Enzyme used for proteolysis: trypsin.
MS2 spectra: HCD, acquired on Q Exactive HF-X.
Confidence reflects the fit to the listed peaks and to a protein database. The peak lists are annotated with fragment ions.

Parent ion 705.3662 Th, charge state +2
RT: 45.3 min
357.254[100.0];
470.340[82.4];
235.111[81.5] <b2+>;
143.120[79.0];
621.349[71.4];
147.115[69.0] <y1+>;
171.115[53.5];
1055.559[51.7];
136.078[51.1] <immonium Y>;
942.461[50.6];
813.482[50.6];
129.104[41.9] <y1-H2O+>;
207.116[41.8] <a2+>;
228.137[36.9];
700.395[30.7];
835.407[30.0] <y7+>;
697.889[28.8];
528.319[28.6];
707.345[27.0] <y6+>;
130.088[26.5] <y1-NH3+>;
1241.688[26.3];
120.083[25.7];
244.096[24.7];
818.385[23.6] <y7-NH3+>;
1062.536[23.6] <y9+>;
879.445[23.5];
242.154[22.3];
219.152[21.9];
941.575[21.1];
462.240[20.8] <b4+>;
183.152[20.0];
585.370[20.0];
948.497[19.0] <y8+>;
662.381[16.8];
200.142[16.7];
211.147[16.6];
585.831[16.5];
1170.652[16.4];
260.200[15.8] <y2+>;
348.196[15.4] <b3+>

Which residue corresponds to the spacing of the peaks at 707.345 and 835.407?
Delta = 128.062; match: glutamine (Q) (residue mass 128.059).

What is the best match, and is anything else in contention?
YALNIQNADM[Oxidation]IK [almost certain, 99%]

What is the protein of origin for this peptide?
DUF1456 family protein (KIJ07_03415, A0ABS7V2Z9, Leuconostoc gelidum), residues 12 to 23 (other genes whose proteins hold it: 2).

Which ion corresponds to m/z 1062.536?
The signal at m/z 1062.536 corresponds to y9+, namely the last 9 residues (NIQNADMIK), charge 1+.

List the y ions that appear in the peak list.
y1, y2, y6, y7, y8 and y9.

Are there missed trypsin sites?
None.